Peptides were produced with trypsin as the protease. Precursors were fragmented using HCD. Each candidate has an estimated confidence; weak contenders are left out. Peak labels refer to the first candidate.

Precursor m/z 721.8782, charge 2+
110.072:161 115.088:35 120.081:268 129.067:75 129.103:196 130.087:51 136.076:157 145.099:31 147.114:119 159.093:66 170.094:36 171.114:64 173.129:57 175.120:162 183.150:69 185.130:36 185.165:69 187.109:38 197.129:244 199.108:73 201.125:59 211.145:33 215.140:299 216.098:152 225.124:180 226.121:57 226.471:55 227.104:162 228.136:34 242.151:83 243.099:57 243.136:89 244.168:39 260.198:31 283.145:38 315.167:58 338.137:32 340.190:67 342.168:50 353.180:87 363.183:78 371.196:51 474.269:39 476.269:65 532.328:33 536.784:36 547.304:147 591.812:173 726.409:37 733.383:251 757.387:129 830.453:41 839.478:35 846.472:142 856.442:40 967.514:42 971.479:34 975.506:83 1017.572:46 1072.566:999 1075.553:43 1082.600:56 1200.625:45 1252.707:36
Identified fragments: 1072.566 y_9, 215.140 a_2, 733.383 y_6, 225.124 b_2-H2O, 591.812 y_10-H2O²⁺, 227.104 internal-PE, 175.120 y_1, 547.304 y_5, 846.472 y_7, 243.136 b_2, 353.180 b_3-H2O, 242.151 internal-LQ, 975.506 y_8, 363.183 y_3, 199.108 internal-PE-CO, 340.190 internal-PEI, 159.093 W immonium, 476.269 y_4, 171.114 internal-LG, 226.121 internal-QP, 371.196 b_3, 1200.625 y_10, 185.130 internal-AL, 536.784 y_9²⁺
Candidate: ELQPEIWALGMR (99%)
Formula: C65H103N17O18S | Mass error: +2.1 ppm | Explained intensity: 55% | Neutral mass: 1441.742 Da